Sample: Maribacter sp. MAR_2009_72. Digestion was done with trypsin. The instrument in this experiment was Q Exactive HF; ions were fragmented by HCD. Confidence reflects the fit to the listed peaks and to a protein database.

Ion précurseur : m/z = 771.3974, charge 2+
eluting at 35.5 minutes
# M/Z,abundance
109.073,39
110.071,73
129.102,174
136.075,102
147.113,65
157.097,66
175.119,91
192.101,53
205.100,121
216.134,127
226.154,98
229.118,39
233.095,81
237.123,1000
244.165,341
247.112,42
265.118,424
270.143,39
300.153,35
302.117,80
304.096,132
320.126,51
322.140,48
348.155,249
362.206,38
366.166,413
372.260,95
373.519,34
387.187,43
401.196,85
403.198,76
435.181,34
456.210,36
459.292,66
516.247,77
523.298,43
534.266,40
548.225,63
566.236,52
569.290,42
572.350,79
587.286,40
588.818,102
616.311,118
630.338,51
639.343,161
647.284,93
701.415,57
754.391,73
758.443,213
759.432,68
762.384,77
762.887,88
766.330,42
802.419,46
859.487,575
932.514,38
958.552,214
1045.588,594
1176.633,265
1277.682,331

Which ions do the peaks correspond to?
147.11 y1; 244.17 y2; 372.26 y3; 459.29 y4; 701.42 y6; 758.44 y7; 859.49 y8; 958.55 y9; 1045.59 y10; 523.30 y10^2; 1176.63 y11; 588.82 y11^2; 1277.68 y12; 639.34 y12^2; 265.12 b2; 366.17 b3; 129.10 y1-H2O; 226.15 y2-H2O; 630.34 y12-H2O^2; 348.16 b3-H2O; 237.12 a2; 762.89 parent-NH3^2; 205.10 int TM-CO; 216.13 int SK; 233.10 int TM; 300.15 int GEL; 302.12 int TMS-H2O; 320.13 int TMS; 387.19 int VTGE; 136.08 Imm-Y

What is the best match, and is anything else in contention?
- TYTMSVTGELSKPK (confidence 99%)